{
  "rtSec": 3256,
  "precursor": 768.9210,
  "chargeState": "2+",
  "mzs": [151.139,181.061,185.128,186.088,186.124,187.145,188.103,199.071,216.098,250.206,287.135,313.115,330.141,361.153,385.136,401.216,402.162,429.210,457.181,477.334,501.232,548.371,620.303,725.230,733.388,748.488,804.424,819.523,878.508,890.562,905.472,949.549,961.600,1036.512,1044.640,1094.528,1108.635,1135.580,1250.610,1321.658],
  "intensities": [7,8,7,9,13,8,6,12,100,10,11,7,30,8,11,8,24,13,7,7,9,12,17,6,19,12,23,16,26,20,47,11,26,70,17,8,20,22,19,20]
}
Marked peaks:
m/z 151.14: y1 +K[+4.0251]
m/z 250.21: y2 +V
m/z 477.33: y4 +NI
m/z 548.37: y5 +A
m/z 748.49: y7 +SI
m/z 819.52: y8 +A
m/z 890.56: y9 +A
m/z 961.60: y10 +A
m/z 1108.64: y11 +M[+15.9949]
m/z 216.10: b2 +SQ
m/z 330.14: b3 +N
m/z 429.21: b4 +V
m/z 1044.64: y11-CH4SO
m/z 199.07: b2-NH3
m/z 313.12: b3-NH3
m/z 188.10: a2
m/z 401.22: a4
m/z 185.13: int. IA
m/z 186.09: int. AN
m/z 361.15: int. NVM[+15.9949]
Sequence: SQNVM[+15.9949]AAASIANIVK[+4.0251] - 99%
Mods: oxidation on M5 and a SILAC label on K15 | Mass error: -0.3 ppm | Bonds covered: 11 of 14 | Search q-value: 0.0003 | Precursor neutral mass: 1535.827 Da

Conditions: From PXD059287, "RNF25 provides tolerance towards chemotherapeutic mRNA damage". Organism of origin: Homo sapiens. Experimental condition: strain: HAP1; material: cells; dose: 5 µM; time: 4 hours; extract: diGly (ubiquitin remnant) peptide enrichment. The protease here was trypsin. The mass spectrometer used was Q Exactive Plus, with HCD as the fragmentation method.